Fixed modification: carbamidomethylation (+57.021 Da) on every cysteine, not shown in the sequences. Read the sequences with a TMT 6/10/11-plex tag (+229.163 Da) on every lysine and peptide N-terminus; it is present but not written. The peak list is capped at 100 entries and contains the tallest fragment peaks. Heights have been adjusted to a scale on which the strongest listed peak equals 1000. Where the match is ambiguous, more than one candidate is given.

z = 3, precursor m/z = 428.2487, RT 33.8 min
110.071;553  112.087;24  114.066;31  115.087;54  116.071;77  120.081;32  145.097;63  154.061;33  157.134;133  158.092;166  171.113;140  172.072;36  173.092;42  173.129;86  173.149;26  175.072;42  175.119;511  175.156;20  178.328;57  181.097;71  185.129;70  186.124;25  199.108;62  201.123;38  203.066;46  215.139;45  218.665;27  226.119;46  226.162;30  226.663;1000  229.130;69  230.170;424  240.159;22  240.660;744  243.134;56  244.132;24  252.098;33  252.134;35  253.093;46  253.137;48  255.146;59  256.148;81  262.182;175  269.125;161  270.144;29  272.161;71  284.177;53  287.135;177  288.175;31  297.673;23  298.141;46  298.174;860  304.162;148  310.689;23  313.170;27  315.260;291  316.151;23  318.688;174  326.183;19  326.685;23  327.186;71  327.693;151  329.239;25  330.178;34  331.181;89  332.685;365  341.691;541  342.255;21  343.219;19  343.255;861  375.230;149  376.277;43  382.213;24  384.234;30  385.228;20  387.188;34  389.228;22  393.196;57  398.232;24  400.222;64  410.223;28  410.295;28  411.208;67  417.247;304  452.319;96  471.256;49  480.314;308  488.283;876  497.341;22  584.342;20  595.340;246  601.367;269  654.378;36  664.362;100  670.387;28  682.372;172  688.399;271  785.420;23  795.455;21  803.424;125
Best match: LHDSLAIER, probability 99%
PTMs: only the fixed ones; Mass error: -0.1 ppm; Intensity explained: 71%; Bond coverage: 8 of 8; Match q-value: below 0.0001; Protein's organism: Homo sapiens; Observed mass: 1281.724 Da; Order not shown by the fragments: none
Interpreted peaks: 110.071 = imm. H, 112.087 = imm. R-17, 157.134 = internal LA-28, 158.092 = y1-17, 173.129 = internal SL-28, 175.072 = internal DS-28, 175.119 = y1, 185.129 = internal LA, 201.123 = internal SL, 203.066 = internal DS, 215.139 = internal IE-28, 230.170 = cleaved tag, 240.660 = b2^2, 243.134 = internal IE, 253.093 = internal HD, 272.161 = internal SLA, 287.135 = y2-17, 298.141 = internal DSL-18, 298.174 = b3^2, 304.162 = y2, 315.260 = a1, 316.151 = internal DSL, 332.685 = b4-18^2, 341.691 = b4^2, 343.255 = b1, 387.188 = internal DSLA, 389.228 = b5-18^2, 398.232 = b5^2, 400.222 = y3-17, 417.247 = y3, 452.319 = a2, 471.256 = y4-17, 480.314 = b2, 488.283 = y4, 584.342 = y5-17, 595.340 = b3, 601.367 = y5, 654.378 = a4, 664.362 = b4-18, 670.387 = y6-18, 682.372 = b4, 688.399 = y6, 785.420 = y7-18, 795.455 = b5, 803.424 = y7

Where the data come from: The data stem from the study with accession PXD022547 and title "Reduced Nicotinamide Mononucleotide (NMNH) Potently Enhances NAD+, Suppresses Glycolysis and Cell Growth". Taxon: Homo sapiens. Sample conditions: material: cultured cells. Digestion protease: trypsin. Fragment spectra were generated by HCD and measured on Orbitrap Fusion Lumos.